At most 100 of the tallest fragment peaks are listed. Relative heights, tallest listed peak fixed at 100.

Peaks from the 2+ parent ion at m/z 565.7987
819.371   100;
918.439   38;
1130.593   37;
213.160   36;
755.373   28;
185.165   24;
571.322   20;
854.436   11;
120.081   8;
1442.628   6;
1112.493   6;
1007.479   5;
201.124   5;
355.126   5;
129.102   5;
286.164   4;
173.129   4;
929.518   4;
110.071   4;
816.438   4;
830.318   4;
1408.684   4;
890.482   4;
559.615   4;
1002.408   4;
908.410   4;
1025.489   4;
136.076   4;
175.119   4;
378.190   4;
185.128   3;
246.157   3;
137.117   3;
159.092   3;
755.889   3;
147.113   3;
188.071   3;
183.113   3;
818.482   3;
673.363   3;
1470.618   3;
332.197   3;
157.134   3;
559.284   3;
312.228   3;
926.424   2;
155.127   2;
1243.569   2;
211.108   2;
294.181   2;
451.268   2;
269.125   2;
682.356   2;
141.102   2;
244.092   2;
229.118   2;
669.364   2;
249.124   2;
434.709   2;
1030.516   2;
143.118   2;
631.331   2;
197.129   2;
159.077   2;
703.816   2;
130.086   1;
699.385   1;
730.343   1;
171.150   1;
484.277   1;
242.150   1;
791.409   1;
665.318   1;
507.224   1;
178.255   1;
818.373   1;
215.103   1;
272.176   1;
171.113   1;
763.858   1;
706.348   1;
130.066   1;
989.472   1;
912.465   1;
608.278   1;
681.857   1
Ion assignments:
- y6, 819.371
- y7, 918.439
- p, 1130.593
- b2, 213.160
- y6-CH4SO, 755.373
- a2, 185.165
- y7-CH4SO, 854.436
- F immonium, 120.081
- y1, 185.128
- y2, 332.197
- b3, 312.228
- internal-VP, 197.129
- y4, 608.278
Candidate peptides:
1. VIVPNM(+15.99)EFR(+10.01)	95%
Formula: C44[13C]6H81N9[15N]4O14S; Calculated mass: 1129.5829 Da; Precursor error: -0.1 ppm; Matched intensity: 58%; Bond coverage: 5 of 8; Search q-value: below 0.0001; Protein's organism: Homo sapiens; Measured neutral mass: 1129.583 Da; Order not fixed by the main ion series: V1-I2, P4-N5, M6-E7

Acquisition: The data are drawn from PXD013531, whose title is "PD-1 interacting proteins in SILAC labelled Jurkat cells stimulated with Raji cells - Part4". The sample is from Homo sapiens. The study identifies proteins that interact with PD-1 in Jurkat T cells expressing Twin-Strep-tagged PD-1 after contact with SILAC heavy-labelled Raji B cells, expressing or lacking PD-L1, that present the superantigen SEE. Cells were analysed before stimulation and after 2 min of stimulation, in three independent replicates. Sample conditions: strain: Jurkat T cells with heavy-labelled Raji B cells; material: PD-1-OST affinity-purified complexes from cell lysate; extract: Strep-Tactin affinity purification. The peptides result from digestion with trypsin. Instrument: Orbitrap Fusion Lumos. Multiply charged fragments may be listed at their singly charged m/z, since the data were charge-deconvoluted.